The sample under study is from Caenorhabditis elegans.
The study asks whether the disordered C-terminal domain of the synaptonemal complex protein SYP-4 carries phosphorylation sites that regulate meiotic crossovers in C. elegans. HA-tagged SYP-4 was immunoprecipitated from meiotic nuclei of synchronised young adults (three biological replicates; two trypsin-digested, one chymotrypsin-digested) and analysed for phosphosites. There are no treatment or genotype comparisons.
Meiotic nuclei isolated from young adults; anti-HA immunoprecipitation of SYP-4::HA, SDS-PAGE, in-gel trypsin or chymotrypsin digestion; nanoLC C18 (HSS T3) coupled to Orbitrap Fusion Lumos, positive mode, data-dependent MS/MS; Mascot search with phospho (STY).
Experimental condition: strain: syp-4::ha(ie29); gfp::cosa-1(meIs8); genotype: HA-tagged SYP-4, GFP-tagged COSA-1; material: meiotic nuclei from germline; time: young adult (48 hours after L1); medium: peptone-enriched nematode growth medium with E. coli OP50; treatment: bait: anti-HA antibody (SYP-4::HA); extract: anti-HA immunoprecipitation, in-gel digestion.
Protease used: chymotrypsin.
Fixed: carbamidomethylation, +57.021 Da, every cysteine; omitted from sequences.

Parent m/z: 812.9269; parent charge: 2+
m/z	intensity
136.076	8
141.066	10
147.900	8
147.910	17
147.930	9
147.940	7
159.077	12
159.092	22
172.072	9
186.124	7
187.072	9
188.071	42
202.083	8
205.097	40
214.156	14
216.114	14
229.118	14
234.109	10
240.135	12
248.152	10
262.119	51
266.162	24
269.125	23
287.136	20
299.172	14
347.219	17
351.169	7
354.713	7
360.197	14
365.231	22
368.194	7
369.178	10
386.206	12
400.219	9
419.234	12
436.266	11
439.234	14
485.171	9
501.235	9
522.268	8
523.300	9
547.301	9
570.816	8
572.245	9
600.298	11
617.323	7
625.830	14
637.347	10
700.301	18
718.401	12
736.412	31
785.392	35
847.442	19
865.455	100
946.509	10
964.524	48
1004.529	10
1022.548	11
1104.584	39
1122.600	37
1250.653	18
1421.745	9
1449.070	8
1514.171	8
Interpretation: HKVASNVEVGTQLGW, 99%
Formula: C72H113N21O22
Monoisotopic mass: 1623.8369 Da
Precursor mass error: +1.4 ppm
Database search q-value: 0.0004
Neutral mass: 1623.839 Da
Stretches of unproven order: H1-K2, G10-T11
Identified fragments: {"y1": 205.097, "y2": 262.119, "b2": 266.162, "b3": 365.231, "b4": 436.266, "b5": 523.300, "b6": 637.347, "b7": 736.412, "b8": 865.455, "b9": 964.524, "b11": 1122.600, "b12": 1250.653, "b12^2+": 625.830, "b2-H2O": 248.152, "b3-H2O": 347.219, "b7-H2O": 718.401, "b7-NH3^2+": 360.197, "b8-H2O": 847.442, "b9-H2O": 946.509, "b11-H2O": 1104.584, "int. AS-H2O": 141.066, "int. AS": 159.077, "int. SN": 202.083, "int. VE": 229.118, "int. GTQ-H2O": 269.125, "int. GTQ": 287.136, "int. QLG": 299.172, "int. VGTQ": 386.206, "int. GTQL": 400.219, "imm W": 159.092}